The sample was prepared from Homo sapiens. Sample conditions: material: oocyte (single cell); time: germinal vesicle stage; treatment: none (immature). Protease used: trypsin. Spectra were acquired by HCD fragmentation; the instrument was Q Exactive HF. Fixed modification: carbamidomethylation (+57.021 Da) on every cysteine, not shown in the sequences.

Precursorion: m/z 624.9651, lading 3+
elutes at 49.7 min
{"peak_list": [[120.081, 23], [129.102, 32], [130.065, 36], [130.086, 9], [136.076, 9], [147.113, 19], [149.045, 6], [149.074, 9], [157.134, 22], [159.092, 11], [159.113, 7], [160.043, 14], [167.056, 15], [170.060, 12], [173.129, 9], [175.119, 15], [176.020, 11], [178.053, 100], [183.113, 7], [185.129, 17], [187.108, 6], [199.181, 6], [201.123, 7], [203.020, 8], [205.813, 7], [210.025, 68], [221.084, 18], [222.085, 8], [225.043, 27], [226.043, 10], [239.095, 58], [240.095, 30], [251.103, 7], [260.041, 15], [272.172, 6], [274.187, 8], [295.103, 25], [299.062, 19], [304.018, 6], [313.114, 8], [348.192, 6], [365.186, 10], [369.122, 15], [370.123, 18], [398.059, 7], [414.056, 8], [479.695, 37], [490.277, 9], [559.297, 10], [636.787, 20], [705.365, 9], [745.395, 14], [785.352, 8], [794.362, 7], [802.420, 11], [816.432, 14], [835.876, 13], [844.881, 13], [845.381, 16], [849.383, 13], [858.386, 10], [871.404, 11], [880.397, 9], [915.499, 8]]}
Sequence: IATSLDGFDVASVQQQR and a calcium ion in place of two protons (+37.947 Da), position not fixed by the fragments
Match confidence: highly likely, 90%
Source protein: Perilipin-3 (PLIN3, O60664) | Neutral mass: 1871.873 Da
Ion assignments: 120.081 (F immonium); 157.134 (a2); 636.787 (y11++); 185.129 (b2); 845.381 (y15++ M+1); 175.119 (y1); 816.432 (y7); 745.395 (y6); 844.881 (y15++); 835.876 (y15-H2O++); 559.297 (y4); 880.397 (y16++); 915.499 (y8); 785.352 (y14-H2O++); 794.362 (y14++)